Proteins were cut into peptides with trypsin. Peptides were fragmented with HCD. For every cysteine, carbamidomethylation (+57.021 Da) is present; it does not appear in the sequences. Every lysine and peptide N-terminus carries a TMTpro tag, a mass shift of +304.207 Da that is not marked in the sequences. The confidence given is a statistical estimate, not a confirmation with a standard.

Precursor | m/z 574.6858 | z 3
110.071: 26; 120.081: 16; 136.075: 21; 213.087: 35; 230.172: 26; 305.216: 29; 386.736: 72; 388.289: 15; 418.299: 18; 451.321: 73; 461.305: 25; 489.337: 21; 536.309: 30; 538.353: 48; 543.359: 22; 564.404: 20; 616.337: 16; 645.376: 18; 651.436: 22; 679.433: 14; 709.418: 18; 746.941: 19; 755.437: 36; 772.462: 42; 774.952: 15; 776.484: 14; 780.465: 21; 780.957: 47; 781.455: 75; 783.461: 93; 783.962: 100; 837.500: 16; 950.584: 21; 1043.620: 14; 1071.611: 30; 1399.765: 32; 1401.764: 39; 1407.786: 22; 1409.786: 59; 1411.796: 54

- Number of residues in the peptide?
  It has 10 residues.

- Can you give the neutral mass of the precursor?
  Computed: 1721.036 Da. Method: (m/z − 1.00728) × 3.

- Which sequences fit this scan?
  VRPDLGELSK [99%]

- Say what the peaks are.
  305.216 whole tag | 386.736 b4 2+ | 451.321 y1 | 536.309 b7 2+ | 538.353 y2 | 543.359 b2-NH3 | 651.436 y3 | 755.437 b4-NH3 | 772.462 b4 | 837.500 y5 | 950.584 y6 | 1043.620 a7 | 1071.611 b7

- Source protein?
  NADH dehydrogenase [ubiquinone] 1 alpha subcomplex subunit 8 (NDUFA8, P51970), residues 118 to 127.

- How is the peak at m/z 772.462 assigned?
  The ion observed at m/z 772.462 is b4. It represents the first 4 residues (VRPD), charge 1+.

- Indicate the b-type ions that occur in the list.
  b4 and b7.

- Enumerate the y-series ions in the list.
  y1, y2, y3, y5 and y6.